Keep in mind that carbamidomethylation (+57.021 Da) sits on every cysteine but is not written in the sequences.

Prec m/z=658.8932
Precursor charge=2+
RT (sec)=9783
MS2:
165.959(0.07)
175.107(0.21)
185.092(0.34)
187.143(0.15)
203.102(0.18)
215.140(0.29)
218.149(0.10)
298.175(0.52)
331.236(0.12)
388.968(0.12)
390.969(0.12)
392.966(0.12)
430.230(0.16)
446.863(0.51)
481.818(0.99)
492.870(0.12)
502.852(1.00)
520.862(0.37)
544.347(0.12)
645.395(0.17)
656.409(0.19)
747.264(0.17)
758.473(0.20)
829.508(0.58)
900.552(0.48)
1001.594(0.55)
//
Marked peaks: {"y2": 218.149, "y3": 331.236, "y5": 544.347, "y6": 645.395, "y7": 758.473, "y8": 829.508, "y9": 900.552, "y10": 1001.594, "b2": 203.102, "b2-H2O": 185.092, "b3-H2O": 298.175, "a2": 175.107, "int(TL-CO)": 187.143, "int(TL)": 215.140}
Likeliest peptide: TTLTAAITNVLAK, secure, 99%
Formula: C58H105N15O19
Theoretical neutral mass: 1315.7711 Da
Error: +0.6 ppm
Intensity explained: 51%
Bond coverage: 9 of 12
Residues the ladder does not order: N9-V10, A12-K13

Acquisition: Digestion protease: trypsin. MS used: Q Exactive.